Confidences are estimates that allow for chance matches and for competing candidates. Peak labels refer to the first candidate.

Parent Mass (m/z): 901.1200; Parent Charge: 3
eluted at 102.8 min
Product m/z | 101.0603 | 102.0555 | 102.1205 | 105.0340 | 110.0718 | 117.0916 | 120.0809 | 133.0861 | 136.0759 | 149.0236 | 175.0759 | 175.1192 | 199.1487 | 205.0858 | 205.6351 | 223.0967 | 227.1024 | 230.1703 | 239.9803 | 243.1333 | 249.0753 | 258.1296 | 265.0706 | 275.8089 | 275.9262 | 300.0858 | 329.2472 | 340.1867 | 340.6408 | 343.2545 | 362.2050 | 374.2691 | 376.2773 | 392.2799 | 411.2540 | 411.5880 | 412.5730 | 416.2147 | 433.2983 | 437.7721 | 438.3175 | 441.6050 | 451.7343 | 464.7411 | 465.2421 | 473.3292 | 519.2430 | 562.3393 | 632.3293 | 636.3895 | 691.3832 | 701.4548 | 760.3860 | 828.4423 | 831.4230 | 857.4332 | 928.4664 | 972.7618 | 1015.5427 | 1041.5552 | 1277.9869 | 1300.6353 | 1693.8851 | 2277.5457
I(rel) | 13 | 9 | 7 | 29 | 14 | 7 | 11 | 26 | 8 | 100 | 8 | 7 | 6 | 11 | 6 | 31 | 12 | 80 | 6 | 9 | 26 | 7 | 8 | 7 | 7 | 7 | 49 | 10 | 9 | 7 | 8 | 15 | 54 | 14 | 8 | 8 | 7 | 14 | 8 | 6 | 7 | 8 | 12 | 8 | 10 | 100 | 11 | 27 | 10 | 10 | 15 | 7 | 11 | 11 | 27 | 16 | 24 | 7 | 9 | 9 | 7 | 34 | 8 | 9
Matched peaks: y1 at 376.2773 | y2 at 433.2983 | y3 at 562.3393 | y4 at 691.3832 | y5 at 828.4423 | b2 at 519.2430 | b3 at 632.3293 | b4 at 760.3860 | b5 at 831.4230 | b7 at 1015.5427 | a1 at 362.2050 | immonium E at 102.0555 | immonium H at 110.0718 | tag ion at 230.1703
Putative IDs:
1. [+229.1629]-C[+57.0215]ELQAALEEAEASLEHEEGK[+229.1629] | uncertain, 50%
2. [+229.1629]-C[+57.0215]EIQAALEEAEASLEHEEGK[+229.1629] | uncertain, 50%
Neutral mass: 2700.338 Da

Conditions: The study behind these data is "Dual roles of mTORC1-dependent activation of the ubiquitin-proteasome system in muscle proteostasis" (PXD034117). The specimen is from Mus musculus. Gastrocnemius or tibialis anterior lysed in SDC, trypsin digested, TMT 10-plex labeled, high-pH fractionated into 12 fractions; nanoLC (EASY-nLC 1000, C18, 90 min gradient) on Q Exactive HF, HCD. Digestion enzyme: trypsin. Acquired on Q Exactive HF.